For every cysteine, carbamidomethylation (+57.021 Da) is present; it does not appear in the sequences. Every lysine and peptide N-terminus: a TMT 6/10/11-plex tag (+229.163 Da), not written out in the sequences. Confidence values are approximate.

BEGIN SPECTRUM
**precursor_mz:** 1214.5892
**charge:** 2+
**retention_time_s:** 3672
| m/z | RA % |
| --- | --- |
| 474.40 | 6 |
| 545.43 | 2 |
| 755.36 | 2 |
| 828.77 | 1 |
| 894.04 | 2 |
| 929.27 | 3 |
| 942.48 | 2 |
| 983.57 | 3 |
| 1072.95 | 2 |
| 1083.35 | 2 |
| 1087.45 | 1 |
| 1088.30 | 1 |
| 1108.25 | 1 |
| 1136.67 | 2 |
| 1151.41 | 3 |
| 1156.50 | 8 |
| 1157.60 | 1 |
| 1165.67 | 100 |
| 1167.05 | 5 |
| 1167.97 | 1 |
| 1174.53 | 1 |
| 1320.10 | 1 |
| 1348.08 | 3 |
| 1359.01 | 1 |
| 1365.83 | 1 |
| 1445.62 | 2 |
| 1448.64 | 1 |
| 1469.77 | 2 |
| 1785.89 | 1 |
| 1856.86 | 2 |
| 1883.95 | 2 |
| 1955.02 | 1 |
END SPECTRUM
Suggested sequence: EDAPPEDKESES[Phospho]EAK
Assignment confidence: possible, 50%
Other possibilities: EDAPPEDKES[Phospho]ESEAK [possible, 40%]
Too few site-determining ions to place the modification firmly.
Protein: Phosphatidate cytidylyltransferase 2 (Cds2, Q99L43)
Organism: Mus musculus
Observed mass: 2427.164 Da
Interpreted peaks for the leading candidate:
mz,ion
474.40,b2
929.27,y13-H3PO4 2+
983.57,b7
1165.67,precursor-H3PO4 2+
1348.08,y8-H3PO4
1445.62,y8
1469.77,b9
1785.89,y12-H3PO4
1856.86,y13-H3PO4
1883.95,b13-H3PO4
1955.02,b14-H3PO4

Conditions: Sampled organism(s): Mus musculus. Sample details: material: striatum; treatment: L-DOPA; extract: phosphopeptide enrichment (Fe-NTA). Digestion enzyme: trypsin. Acquisition: CID on Orbitrap Fusion. Fragment tolerance: 0.5 m/z.